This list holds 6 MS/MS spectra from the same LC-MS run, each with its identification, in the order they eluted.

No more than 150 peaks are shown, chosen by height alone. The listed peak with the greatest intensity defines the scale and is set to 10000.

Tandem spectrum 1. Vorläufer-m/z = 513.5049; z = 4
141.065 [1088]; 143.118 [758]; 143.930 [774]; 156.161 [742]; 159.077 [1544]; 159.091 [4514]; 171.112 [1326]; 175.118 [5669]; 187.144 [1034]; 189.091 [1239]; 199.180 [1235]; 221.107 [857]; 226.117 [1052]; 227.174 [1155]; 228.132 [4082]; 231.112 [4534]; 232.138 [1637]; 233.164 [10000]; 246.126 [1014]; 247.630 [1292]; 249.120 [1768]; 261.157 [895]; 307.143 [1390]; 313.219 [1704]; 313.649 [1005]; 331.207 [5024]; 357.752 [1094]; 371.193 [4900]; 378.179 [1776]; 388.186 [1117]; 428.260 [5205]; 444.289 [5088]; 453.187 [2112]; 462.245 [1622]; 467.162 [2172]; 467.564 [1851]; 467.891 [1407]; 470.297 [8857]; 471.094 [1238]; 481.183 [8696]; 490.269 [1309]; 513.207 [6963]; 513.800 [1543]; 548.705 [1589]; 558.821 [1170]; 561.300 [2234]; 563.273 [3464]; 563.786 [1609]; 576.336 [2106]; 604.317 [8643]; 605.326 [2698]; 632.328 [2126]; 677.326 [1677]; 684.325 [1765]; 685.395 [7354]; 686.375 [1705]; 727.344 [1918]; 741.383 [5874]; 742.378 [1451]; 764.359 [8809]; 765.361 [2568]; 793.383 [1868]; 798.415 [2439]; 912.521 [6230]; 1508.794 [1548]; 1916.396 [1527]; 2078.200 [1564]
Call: EFDKKYNPTWHC(cam)IVGR selected as M+1
Match confidence: strong
Ions assigned:
- imm. W, 159.091
- y1, 175.118
- y2, 232.138
- a2, 249.120
- y3, 331.207
- y6(2+), 371.193
- y4, 444.289
- y9(2+), 563.273
- y5, 604.317
- y6, 741.383
- b6-H2O, 793.383

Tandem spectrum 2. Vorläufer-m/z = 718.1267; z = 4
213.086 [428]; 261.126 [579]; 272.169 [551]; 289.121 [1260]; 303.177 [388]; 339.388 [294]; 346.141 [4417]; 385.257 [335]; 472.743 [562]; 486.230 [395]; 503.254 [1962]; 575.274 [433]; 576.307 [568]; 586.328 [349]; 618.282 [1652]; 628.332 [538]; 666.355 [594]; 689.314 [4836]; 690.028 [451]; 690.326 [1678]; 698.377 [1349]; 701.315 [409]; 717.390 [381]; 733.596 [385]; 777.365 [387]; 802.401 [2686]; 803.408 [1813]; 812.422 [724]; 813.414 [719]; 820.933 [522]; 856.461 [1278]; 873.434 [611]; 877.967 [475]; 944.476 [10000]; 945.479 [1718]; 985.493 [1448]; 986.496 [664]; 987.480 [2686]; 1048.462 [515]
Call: LRAEIDNVKKQC(cam)ANLQNAIADAEQR selected as M+1
Match confidence: strong
Species: Homo sapiens
Ions assigned:
- y2, 303.177
- int KKQ, 385.257
- y4-NH3, 486.230
- y4, 503.254
- y5, 618.282
- y6, 689.314
- b6, 698.377
- y7, 802.401
- y7 13C, 803.408
- b7, 812.422
- b14(2+), 820.933
- y8, 873.434
- y9, 987.480

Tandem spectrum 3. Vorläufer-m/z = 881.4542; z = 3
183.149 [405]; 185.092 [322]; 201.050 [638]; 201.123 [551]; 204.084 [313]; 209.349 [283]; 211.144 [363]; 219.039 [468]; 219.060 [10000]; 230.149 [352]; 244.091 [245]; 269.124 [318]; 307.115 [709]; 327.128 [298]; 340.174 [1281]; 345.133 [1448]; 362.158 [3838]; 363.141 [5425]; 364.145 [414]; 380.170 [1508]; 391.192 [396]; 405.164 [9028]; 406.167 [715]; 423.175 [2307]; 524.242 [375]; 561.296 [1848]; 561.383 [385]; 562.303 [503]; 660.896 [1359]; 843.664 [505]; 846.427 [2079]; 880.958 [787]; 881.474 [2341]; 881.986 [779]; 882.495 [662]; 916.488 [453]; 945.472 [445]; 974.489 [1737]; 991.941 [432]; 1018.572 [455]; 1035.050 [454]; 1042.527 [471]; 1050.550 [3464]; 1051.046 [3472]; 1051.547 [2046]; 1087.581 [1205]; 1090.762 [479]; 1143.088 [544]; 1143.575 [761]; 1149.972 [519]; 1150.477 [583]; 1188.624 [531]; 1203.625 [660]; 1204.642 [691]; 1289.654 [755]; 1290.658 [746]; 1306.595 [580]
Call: LDQGGAPLAGTNKETTIQGLDGLSER selected as M+1
Match confidence: strong
Species: Homo sapiens
Ions assigned:
- a2, 201.123
- y3, 391.192
- b6-H2O, 524.242
- y5, 561.296
- y5 13C, 562.303
- y8, 846.427
- y18(2+), 945.472
- y9, 974.489
- y20(2+), 1050.550
- y20(2+) 13C, 1051.046
- y20(2+) 13C2, 1051.547
- y10, 1087.581
- y23(2+), 1143.088
- y11, 1188.624
- y12, 1289.654
- y12 13C, 1290.658

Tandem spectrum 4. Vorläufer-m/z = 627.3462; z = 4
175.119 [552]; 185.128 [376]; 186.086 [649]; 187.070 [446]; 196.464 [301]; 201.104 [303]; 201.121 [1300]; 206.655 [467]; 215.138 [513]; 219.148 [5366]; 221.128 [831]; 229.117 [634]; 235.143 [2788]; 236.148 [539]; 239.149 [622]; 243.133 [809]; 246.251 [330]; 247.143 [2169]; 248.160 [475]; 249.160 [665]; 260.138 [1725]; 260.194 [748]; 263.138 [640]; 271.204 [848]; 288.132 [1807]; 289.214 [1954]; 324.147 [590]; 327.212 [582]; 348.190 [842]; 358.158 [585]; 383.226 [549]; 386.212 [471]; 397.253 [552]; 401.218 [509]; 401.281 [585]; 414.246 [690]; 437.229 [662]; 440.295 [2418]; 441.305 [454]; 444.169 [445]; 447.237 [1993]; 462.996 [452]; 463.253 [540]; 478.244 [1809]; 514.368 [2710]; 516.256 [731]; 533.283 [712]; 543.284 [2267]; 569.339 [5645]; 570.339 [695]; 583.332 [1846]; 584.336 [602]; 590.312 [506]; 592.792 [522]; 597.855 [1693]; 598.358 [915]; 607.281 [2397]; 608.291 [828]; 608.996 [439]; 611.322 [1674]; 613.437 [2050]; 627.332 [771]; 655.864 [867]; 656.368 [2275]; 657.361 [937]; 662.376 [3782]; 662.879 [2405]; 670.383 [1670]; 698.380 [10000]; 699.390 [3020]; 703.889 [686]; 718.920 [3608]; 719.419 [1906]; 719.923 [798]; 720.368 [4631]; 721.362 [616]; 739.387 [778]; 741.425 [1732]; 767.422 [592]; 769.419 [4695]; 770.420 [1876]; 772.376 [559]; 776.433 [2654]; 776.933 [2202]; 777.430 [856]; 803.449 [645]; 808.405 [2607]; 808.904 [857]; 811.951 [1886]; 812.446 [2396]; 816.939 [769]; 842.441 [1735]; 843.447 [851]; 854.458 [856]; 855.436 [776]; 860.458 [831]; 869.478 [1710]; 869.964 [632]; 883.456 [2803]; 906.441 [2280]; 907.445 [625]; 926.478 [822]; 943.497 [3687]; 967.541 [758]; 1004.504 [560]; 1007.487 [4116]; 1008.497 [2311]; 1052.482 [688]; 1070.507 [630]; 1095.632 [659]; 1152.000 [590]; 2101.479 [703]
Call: VRALEEANADLEVKIRDWHLK selected as M+1
Match confidence: strong
Species: Homo sapiens
Ions assigned:
- b2-NH3, 239.149
- y2, 260.194
- b3, 327.212
- int DLE, 358.158
- y3, 397.253
- int WHL, 437.229
- b4, 440.295
- int EEAN, 444.169
- b5, 569.339
- b5 13C, 570.339
- y4, 583.332
- y4 13C, 584.336
- y9(2+), 597.855
- y9(2+) 13C, 598.358
- y10(2+), 662.376
- y10(2+) 13C, 662.879
- a6, 670.383
- b6, 698.380
- b6 13C, 699.390
- y11(2+), 718.920
- y11(2+) 13C, 719.419
- y11(2+) 13C2, 719.923
- a7, 741.425
- y12-H2O(2+), 767.422
- b7, 769.419
- b7 13C, 770.420
- y12(2+), 776.433
- y12(2+) 13C, 776.933
- y12(2+) 13C2, 777.430
- y13(2+), 811.951
- y13(2+) 13C, 812.446
- y6, 854.458
- y14-NH3(2+), 860.458
- b8, 883.456
- y7, 967.541
- y8, 1095.632

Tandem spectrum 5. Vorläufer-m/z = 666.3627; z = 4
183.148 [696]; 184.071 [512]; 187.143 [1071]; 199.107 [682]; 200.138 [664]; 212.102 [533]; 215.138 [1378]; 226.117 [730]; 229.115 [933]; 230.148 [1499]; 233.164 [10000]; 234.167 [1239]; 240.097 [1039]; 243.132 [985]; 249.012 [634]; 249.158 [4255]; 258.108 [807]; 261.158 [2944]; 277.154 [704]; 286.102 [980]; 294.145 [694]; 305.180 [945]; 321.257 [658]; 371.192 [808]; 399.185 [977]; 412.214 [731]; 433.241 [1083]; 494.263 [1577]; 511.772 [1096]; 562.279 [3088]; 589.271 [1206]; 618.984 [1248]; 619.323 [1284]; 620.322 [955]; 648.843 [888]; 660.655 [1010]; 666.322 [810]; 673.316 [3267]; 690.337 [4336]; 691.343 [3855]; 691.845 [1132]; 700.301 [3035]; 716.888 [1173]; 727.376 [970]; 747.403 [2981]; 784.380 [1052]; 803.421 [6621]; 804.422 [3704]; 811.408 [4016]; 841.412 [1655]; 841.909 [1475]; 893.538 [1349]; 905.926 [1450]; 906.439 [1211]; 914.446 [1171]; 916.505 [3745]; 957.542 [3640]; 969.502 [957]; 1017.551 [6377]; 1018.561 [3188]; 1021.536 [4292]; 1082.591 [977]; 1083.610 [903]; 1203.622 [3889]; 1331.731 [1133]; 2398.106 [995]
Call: FLEQQNKVLETKWTLLQEQGTK selected as M+1
Match confidence: strong
Species: Homo sapiens
Ions assigned:
- int TL-CO, 187.143
- int TL, 215.138
- y2-H2O, 230.148
- a2, 233.164
- a2 13C, 234.167
- int EQ-H2O, 240.097
- int LE, 243.132
- int EQ, 258.108
- b2, 261.158
- y3, 305.180
- int LEQ, 371.192
- y4, 433.241
- b8(2+), 494.263
- y5, 562.279
- y6-NH3, 673.316
- y6, 690.337
- y6 13C, 691.343
- y12(2+), 716.888
- y7, 803.421
- y7 13C, 804.422
- y8, 916.505
- b8-H2O, 969.502
- y9, 1017.551
- y9 13C, 1018.561
- b9-H2O, 1082.591
- y10, 1203.622
- y11, 1331.731

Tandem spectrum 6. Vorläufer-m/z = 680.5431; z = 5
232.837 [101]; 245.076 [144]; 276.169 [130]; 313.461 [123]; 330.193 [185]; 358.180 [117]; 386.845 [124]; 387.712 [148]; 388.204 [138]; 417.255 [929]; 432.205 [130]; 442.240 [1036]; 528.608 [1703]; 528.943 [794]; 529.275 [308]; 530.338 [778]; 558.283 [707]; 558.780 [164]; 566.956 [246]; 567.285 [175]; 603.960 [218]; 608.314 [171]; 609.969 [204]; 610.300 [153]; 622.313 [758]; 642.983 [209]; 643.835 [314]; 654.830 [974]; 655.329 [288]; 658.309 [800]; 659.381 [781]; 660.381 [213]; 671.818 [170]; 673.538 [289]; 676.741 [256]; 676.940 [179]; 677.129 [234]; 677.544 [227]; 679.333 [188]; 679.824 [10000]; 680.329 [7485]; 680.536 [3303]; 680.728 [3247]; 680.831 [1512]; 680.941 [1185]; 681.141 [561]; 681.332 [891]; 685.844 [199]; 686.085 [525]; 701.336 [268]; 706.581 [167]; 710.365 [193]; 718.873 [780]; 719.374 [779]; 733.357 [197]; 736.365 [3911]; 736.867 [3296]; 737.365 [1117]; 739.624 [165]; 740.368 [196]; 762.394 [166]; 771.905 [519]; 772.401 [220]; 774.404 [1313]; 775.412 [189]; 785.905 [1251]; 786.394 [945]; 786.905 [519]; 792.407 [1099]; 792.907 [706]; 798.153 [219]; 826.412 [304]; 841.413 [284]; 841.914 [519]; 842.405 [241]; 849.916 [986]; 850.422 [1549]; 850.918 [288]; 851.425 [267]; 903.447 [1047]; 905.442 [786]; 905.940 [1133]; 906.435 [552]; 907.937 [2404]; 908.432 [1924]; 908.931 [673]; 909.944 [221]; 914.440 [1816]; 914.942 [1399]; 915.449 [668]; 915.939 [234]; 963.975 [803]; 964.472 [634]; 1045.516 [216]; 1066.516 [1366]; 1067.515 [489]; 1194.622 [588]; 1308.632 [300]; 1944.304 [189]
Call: GRLDSELRGMQDLVEDFKNKYEDEINKR selected as M+1
Match confidence: strong
Species: Homo sapiens
Ions assigned:
- int ED, 245.076
- int FK, 276.169
- y5(2+), 330.193
- y6(2+), 387.712
- y3, 417.255
- b4, 442.240
- y12(3+), 528.608
- y12(3+) 13C, 528.943
- y12(3+) 13C2, 529.275
- y4, 530.338
- b10(2+), 558.283
- b10(2+) 13C, 558.780
- y13(3+), 566.956
- y14(3+), 609.969
- y14(3+) 13C, 610.300
- b11(2+), 622.313
- y15(3+), 642.983
- y10(2+), 654.830
- y10(2+) 13C, 655.329
- b6, 658.309
- y5, 659.381
- y5 13C, 660.381
- p-H2O(5+), 676.741
- p-NH3(5+), 676.940
- y11-NH3(2+), 710.365
- y11(2+), 718.873
- y11(2+) 13C, 719.374
- b13(2+), 736.365
- b13(2+) 13C, 736.867
- b13(2+) 13C2, 737.365
- y6, 774.404
- y6 13C, 775.412
- b14(2+), 785.905
- y12(2+), 792.407
- y12(2+) 13C, 792.907
- b15-H2O(2+), 841.413
- b15-NH3(2+), 841.914
- y13(2+), 849.916
- b15(2+), 850.422
- b15(2+) 13C, 850.918
- b15(2+) 13C2, 851.425
- y7, 903.447
- y14-H2O(2+), 905.442
- y14-NH3(2+), 905.940
- y14-NH3(2+) 13C, 906.435
- b16(2+), 907.937
- b16(2+) 13C, 908.432
- b16(2+) 13C2, 908.931
- y14(2+), 914.440
- y14(2+) 13C, 914.942
- y14(2+) 13C2, 915.449
- y15(2+), 963.975
- y15(2+) 13C, 964.472
- b18(2+), 1045.516
- y8, 1066.516
- y8 13C, 1067.515
- y9, 1194.622
- y10, 1308.632

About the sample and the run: The analysed material came from Homo sapiens. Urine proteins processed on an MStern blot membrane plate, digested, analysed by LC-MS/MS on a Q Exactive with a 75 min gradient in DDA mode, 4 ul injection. Sample details: material: urine; method: MStern blot, Q Exactive, 75 min gradient, DDA. The protease here was trypsin. MS2 fragmentation method: HCD.